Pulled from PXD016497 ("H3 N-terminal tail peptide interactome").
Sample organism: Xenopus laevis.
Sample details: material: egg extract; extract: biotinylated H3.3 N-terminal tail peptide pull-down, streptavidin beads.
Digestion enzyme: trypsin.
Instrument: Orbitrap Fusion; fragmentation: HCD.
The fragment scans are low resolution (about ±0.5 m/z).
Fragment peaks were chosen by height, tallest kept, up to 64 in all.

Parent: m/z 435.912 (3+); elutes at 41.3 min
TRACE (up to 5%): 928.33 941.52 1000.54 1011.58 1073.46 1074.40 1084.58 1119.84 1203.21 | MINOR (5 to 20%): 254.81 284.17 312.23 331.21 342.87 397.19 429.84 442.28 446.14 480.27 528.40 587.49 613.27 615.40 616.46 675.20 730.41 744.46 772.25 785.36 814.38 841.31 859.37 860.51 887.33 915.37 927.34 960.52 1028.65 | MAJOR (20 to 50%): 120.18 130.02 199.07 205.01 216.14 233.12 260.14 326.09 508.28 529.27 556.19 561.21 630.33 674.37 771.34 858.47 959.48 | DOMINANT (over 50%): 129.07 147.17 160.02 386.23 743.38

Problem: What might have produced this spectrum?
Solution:
#1 MTNTDLTRILK (99%)

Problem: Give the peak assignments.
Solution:
147.17,y1
260.14,y2
529.27,y4
630.33,y5
743.38,y6
858.47,y7
959.48,y8
480.27,y8(2+)
1073.46,y9
233.12,b2
129.07,y1-H2O
613.27,y5-NH3
941.52,y8-H2O
528.40,y9-H2O(2+)
915.37,b8-H2O
205.01,a2
744.46,y6 M+1
859.37,y7 M+1
960.52,y8 M+1
1074.40,y9 M+1

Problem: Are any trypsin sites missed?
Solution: 1: after R8.

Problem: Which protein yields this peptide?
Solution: Large ribosomal subunit protein uL4B (rpl4-b, P02385), residues 288 to 298 (other genes whose proteins hold it: 1).

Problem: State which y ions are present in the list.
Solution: y1, y2, y4, y5, y6, y7, y8 and y9.